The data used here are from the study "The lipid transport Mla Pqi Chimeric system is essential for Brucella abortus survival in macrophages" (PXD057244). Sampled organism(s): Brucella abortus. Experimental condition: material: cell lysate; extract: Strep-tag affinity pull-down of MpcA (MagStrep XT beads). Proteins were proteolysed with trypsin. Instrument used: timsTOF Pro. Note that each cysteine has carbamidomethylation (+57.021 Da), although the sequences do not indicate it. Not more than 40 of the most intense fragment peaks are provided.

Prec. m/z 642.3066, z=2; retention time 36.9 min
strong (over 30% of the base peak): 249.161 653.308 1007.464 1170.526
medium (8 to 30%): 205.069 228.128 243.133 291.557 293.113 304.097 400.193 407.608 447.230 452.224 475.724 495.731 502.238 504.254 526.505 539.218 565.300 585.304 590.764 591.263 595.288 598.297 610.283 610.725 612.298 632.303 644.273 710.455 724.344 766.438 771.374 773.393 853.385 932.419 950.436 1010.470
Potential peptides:
- LYGPEAFEAMR (confidence 0.99)
PTMs: none
Elemental formula: C58H86N14O17S
Theoretical neutral mass: 1282.6016 Da
Precursor mass error: -2.3 ppm
Share of listed intensity explained: 46%
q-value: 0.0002
Species: Brucella abortus
Order taken from the database: F7-R11
Ions assigned:
1007.464,y9+
249.161,a2+
1170.526,y10+
653.308,y5+
853.385,y7+
950.436,y8+
724.344,y6+
475.724,y8++